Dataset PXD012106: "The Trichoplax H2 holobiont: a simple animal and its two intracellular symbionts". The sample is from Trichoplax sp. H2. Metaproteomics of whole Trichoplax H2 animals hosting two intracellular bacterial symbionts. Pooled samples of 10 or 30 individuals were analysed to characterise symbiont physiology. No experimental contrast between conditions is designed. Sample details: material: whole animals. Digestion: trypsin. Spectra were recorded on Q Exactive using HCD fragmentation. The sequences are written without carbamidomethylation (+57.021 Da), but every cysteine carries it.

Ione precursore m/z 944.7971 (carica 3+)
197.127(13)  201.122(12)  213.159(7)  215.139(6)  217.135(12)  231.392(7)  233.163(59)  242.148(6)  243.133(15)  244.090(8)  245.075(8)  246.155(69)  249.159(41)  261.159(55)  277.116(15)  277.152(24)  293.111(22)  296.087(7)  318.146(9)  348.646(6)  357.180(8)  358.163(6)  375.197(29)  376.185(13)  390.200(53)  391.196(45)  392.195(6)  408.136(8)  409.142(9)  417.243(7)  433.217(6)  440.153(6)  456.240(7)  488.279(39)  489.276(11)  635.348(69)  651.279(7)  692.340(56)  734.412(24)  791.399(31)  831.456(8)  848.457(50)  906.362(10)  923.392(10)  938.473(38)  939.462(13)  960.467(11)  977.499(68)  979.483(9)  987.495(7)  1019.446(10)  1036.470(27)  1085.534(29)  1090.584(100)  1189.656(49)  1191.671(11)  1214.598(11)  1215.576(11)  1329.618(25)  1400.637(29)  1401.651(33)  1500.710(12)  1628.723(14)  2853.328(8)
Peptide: IYNMEGSQIYEDSLVLENVFLEAR
Chance of being right: 99%
Modified residues: none; Mass error: +0.3 ppm; Precursor neutral mass: 2831.369 Da; Stretches of unproven order: I1-Y2, M4-E5, G6-Q8, Y10-L14, A23-R24
Peak annotations: y9 1090.584; y5 635.348; y2 246.155; y8 977.499; internal FL-28 233.163; internal FL 261.159; internal FLE 390.200; y7 848.457; y10 1189.656; b3 391.196; a2 249.159; y4 488.279; y3 375.197; b9 1036.470; b2 277.152; y6 734.412; internal YE 293.111; internal LE 243.133; internal SL 201.122; y8-17 960.467; b8-17 906.362; b8 923.392; b9-17 1019.446; internal EN 244.090; internal ED 245.075; internal YED 408.136; internal VLEN 456.240; b5 651.279; internal LV 213.159; internal QI 242.148; internal LE-28 215.139